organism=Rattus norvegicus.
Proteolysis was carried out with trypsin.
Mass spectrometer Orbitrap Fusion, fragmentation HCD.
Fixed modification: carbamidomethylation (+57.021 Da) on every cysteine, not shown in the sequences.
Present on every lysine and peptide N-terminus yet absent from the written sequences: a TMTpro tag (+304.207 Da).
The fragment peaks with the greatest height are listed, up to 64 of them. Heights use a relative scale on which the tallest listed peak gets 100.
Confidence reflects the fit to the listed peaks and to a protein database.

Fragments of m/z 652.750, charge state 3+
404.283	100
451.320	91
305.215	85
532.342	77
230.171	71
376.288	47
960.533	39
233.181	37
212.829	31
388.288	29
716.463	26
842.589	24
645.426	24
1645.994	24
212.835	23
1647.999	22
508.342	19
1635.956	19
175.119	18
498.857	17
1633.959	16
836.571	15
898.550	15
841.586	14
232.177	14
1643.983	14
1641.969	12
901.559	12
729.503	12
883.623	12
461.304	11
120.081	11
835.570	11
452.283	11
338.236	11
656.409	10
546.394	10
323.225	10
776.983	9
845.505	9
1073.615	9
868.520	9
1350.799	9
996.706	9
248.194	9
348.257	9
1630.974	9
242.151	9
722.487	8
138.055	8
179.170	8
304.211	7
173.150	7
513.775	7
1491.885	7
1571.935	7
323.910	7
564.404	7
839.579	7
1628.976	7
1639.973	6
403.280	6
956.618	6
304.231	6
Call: VQLAEDLKK
Reliability: confident, 99%
Alternatives: n/a
Chemical formula: C70[13C]21H157N15[15N]6O24 | Monoisotopic mass: 1955.2237 Da | Matched intensity: 45% | Bond coverage: 8 of 8 | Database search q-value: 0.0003 | Protein's organism: Rattus norvegicus
Assigned peaks: 404.283 -> b1, 451.320 -> y1, 305.215 -> intact tag, 532.342 -> b2, 376.288 -> a1, 960.533 -> b6, 716.463 -> b4, 645.426 -> b3, 498.857 -> y3^2, 883.623 -> y2, 656.409 -> y6^2, 776.983 -> y8^2, 845.505 -> b5, 1073.615 -> b7, 996.706 -> y3